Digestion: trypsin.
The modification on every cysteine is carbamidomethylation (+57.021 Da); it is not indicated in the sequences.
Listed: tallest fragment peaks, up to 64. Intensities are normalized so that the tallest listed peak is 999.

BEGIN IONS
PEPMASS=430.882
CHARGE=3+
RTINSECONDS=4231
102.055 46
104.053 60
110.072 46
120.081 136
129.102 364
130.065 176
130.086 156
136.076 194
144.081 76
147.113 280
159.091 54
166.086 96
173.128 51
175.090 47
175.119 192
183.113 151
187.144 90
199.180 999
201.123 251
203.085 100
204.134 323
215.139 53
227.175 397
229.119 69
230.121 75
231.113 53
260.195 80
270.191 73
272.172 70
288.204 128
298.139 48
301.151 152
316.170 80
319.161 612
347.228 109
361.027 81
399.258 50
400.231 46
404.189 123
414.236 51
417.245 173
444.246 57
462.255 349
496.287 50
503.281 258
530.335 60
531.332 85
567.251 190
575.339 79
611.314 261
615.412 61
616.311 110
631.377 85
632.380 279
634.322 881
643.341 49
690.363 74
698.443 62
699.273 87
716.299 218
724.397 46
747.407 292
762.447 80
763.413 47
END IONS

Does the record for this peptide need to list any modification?
No, nothing to report.

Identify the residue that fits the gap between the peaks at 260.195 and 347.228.
The gap amounts to 87.033; the matching residue is serine (S) at residue mass 87.032.

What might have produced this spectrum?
{"KGDWNDIDSIK": "very high"}

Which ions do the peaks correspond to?
147.113 = y1; 260.195 = y2; 347.228 = y3; 462.255 = y4; 575.339 = y5; 690.363 = y6; 301.151 = b3; 716.299 = b6; 129.102 = y1-H2O; 130.086 = y1-NH3; 444.246 = y4-H2O; 699.273 = b6-NH3; 159.091 = Imm-W

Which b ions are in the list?
b3 and b6.

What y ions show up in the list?
y1, y2, y3, y4, y5 and y6.

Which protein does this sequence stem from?
Polypeptide N-acetylgalactosaminyltransferase 2 (Galnt2, Q6PB93), residues 41 to 51.

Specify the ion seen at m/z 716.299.
The ion b6 gives the peak at m/z 716.299; it corresponds to the first 6 residues (KGDWND), charge 1+.